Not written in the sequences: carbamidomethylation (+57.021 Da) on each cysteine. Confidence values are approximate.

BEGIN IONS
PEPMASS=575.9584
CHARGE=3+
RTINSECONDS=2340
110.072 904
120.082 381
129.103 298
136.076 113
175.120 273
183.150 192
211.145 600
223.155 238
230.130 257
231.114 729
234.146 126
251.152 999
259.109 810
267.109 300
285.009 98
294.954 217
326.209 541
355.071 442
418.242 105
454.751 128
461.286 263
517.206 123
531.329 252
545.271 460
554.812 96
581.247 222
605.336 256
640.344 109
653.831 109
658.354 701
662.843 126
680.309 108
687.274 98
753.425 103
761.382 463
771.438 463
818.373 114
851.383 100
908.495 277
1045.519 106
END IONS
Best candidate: (pyro)-QFGSNTSLHLLSSHSK
Confidence in the match: 99%
Modified residues: cyclisation to pyroglutamate on the N-terminus | Elemental formula: C75H116N22O25 | Precursor error: +3.0 ppm | Share of listed intensity explained: 60% | Protein match: Transmembrane protein 200A (TMEM200A, Q86VY9) | Protein positions: 381-396 | Species: Homo sapiens | Order not fixed by the main ion series: Q1-F2, G3-N5, S7-L8, S12-H14, S15-K16
Peak identities:
* 110.072 = Imm-H
* 120.082 = Imm-F
* 129.103 = y1-H2O
* 223.155 = internal-LH-CO
* 231.114 = a2
* 234.146 = y2
* 251.152 = internal-LH
* 259.109 = b2
* 454.751 = y8²⁺
* 517.206 = b5
* 545.271 = y5
* 554.812 = y10²⁺
* 605.336 = y11²⁺
* 640.344 = y6-H2O
* 658.354 = y6
* 687.274 = b7-H2O
* 753.425 = y7-H2O
* 771.438 = y7
* 818.373 = b8
* 908.495 = y8

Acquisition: Biological source: Homo sapiens. Proteins were digested with trypsin. The technique used to fragment the peptides was HCD.